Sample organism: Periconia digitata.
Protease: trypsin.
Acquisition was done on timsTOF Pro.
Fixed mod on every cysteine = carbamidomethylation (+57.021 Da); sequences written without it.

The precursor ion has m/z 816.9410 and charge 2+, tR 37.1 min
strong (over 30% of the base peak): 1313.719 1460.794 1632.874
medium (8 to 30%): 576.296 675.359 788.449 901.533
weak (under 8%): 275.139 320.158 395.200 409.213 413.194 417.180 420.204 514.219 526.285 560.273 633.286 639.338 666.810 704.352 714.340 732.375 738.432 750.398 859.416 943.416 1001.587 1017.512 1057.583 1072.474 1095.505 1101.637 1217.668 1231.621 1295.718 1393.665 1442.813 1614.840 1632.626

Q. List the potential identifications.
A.
* TAFPDTVLIVGVTGDK [0.99]

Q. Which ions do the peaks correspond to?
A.
- y4, 420.204
- y6, 576.296
- y7, 675.359
- y8, 788.449
- y9, 901.533
- y11, 1101.637
- y13, 1313.719
- y14, 1460.794
- b3, 320.158
- b6, 633.286
- b10, 1057.583
- y13-H2O, 1295.718
- y14-H2O, 1442.813
- b5-H2O, 514.219
- b7-H2O, 714.340
- prec, 1632.874
- internal PDTVL, 526.285